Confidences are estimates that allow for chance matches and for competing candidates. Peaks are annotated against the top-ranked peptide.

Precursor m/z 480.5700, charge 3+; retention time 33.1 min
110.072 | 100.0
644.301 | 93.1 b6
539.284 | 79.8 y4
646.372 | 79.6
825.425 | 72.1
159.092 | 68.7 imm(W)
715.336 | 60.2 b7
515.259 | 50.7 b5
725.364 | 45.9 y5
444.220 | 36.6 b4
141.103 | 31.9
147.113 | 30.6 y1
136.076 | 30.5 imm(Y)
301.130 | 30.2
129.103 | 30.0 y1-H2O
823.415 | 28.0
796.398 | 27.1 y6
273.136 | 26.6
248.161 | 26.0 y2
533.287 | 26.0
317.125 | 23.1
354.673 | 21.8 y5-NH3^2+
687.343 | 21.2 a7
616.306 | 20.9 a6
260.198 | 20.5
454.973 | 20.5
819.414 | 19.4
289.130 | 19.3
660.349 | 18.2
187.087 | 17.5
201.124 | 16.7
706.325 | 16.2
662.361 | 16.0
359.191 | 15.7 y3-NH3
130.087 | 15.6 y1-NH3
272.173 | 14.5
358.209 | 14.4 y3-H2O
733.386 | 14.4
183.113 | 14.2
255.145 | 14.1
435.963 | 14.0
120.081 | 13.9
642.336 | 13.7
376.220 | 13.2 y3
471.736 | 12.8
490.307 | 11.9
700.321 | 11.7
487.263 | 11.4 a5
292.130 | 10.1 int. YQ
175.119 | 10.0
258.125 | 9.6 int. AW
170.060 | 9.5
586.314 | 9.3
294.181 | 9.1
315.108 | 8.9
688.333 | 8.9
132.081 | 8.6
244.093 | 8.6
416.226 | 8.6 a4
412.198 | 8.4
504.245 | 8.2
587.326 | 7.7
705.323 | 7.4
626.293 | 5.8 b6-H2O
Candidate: SRAEAEAWYQTK - 99%
Mods: none
Chemical formula: C63H94N18O21
Monoisotopic mass: 1438.6841 Da
Error: +2.8 ppm
Share of listed intensity explained: 48%
Bond coverage: 8 of 11
Observed mass: 1438.688 Da
Stretches of unproven order: S1-E4

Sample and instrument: The sample is from Homo sapiens. Proteolysis was carried out with trypsin. Note that fragmentation was by HCD.